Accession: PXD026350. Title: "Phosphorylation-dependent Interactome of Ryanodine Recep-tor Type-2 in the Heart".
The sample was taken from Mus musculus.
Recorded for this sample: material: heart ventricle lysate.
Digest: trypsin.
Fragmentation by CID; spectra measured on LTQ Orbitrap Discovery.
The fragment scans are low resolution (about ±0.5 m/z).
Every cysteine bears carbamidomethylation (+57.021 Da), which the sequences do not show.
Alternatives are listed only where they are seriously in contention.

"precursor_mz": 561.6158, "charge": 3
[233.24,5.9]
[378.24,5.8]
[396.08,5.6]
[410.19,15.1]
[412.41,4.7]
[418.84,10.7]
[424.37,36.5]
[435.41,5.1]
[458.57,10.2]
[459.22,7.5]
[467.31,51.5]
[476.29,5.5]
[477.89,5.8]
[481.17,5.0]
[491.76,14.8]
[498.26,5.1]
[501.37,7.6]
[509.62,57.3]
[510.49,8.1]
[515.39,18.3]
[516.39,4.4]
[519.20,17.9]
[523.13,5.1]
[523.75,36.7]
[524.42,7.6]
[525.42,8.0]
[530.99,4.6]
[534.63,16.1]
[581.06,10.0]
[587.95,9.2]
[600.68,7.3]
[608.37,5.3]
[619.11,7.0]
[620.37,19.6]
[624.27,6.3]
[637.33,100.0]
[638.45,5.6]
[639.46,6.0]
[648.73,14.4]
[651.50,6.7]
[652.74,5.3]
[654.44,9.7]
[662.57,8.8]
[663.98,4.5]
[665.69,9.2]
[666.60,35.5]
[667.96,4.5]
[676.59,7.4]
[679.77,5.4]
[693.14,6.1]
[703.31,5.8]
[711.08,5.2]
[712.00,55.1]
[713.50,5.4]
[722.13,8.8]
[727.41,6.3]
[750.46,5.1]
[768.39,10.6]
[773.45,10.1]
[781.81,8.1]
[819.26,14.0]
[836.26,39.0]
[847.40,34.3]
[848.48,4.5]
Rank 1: M(+15.99)LDM(+15.99)KANPIQGFSAK
Confidence: almost certain, 99%
Elemental formula: C72H119N19O23S2
Error: +5.2 ppm
Intensity explained: 51%
Cleavages seen: 9 of 14
Protein: Cytochrome c oxidase subunit 4 isoform 1, mitochondrial (Cox4i1, P19783)
Protein positions: 145-159
Measured neutral mass: 1681.826 Da
Order not fixed by the main ion series: K5-A6, G11-K15
Fragment matches: b7²⁺ 418.84, y8²⁺ 424.37, b8²⁺ 467.31, b4 523.13, b9²⁺ 523.75, y11²⁺ 581.06, b10²⁺ 587.95, y6-NH3 620.37, y6 637.33, y6 iso1 638.45, y12²⁺ 654.44, y13²⁺ 712.00, b6 722.13, y7 750.46, y14²⁺ 768.39, b7 836.26, y8 847.40, y8 iso1 848.48